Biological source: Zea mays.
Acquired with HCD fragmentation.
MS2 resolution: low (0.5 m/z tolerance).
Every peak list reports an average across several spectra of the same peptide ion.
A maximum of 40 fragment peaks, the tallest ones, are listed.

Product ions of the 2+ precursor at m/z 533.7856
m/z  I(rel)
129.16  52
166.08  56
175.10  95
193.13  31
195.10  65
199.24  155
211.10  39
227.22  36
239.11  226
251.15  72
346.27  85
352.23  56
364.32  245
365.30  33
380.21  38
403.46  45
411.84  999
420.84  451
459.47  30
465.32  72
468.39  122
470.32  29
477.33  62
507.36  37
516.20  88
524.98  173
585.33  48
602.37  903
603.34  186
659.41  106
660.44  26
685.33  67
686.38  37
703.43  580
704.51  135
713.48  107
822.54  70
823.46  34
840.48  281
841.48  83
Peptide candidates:
#1 LLHTPNSER	99%
Molecular formula: C45H75N15O15 | Share of listed intensity explained: 84%
Annotation: 175.10 (y1); 199.24 (a2); 227.22 (b2); 346.27 (b3-H2O); 352.23 (y6++); 364.32 (b3); 365.30 (b3 isotope); 411.84 (y7-H2O++); 420.84 (y7++); 465.32 (b4); 468.39 (y8-H2O++); 477.33 (y8++); 524.98 (prec-H2O++); 585.33 (y5-NH3); 602.37 (y5); 603.34 (y5 isotope); 659.41 (b6-NH3); 660.44 (b6-NH3 isotope); 685.33 (y6-H2O); 703.43 (y6); 704.51 (y6 isotope); 822.54 (y7-H2O); 840.48 (y7); 841.48 (y7 isotope)